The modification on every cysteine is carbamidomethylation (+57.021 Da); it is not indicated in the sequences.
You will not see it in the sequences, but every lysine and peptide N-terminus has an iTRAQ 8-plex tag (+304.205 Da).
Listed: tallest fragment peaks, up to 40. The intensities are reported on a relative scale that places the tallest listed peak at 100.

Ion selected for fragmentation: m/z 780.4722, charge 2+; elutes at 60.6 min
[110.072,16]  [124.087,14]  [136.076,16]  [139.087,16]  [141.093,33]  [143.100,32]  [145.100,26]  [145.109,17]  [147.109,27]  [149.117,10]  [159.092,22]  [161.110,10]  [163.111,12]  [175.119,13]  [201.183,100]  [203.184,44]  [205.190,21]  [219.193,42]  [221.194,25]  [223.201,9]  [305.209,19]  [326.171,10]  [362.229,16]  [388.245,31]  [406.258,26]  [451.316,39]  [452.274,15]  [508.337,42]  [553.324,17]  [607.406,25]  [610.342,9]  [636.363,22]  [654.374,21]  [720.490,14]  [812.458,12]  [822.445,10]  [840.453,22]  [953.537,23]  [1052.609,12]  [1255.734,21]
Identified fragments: 159.092 imm W | 406.258 b1 | 451.316 y1 | 508.337 y2 | 553.324 b2 | 607.406 y3 | 636.363 b3-H2O | 654.374 b3 | 720.490 y4 | 812.458 a4 | 822.445 b4-H2O | 840.453 b4 | 953.537 b5 | 1052.609 b6
Match: TFTWLVGK, very high, 99%
Error: -2.2 ppm | Bond coverage: 7 of 7 | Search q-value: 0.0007 | Source protein: Unconventional myosin-Ic (MYO1C, O00159) | Protein positions: 389-396 | Protein's organism: Homo sapiens | Precursor neutral mass: 1558.930 Da | Residues whose order the peaks leave open: none

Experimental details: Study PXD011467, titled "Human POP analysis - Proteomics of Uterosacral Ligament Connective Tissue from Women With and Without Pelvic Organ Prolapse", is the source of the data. Taxonomy: Homo sapiens. Sample details: material: uterosacral ligament connective tissue. The protease used was trypsin. Run on Q Exactive.